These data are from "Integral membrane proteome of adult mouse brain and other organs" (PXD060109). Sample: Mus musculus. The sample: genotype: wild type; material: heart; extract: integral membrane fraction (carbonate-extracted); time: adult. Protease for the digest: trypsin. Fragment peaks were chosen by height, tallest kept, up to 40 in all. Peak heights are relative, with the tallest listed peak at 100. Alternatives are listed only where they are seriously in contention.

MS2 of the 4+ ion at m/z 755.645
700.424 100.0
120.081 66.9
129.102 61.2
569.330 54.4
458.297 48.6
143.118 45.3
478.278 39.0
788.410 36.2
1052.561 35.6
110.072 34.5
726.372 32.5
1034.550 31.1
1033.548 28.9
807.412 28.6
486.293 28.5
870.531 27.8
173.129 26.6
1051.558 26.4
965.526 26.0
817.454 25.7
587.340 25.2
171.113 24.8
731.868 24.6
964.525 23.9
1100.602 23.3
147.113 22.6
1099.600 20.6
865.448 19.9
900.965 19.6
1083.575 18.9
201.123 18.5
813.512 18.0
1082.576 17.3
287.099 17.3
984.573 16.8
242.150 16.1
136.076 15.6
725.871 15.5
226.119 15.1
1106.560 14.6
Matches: {"KVADALANAAGHLDDLPGALS[Formyl]ALSDLHAHK": "very low, 35%"}
What each peak is: H immonium = 110.072; y1-H2O = 129.102; y1 = 147.113; b15²⁺ = 731.868; b16²⁺ = 788.410; y7 = 807.412; b18²⁺ = 865.448; b19²⁺ = 900.965; b11-H2O = 964.525; b11-H2O+i = 965.526; y10 = 1106.560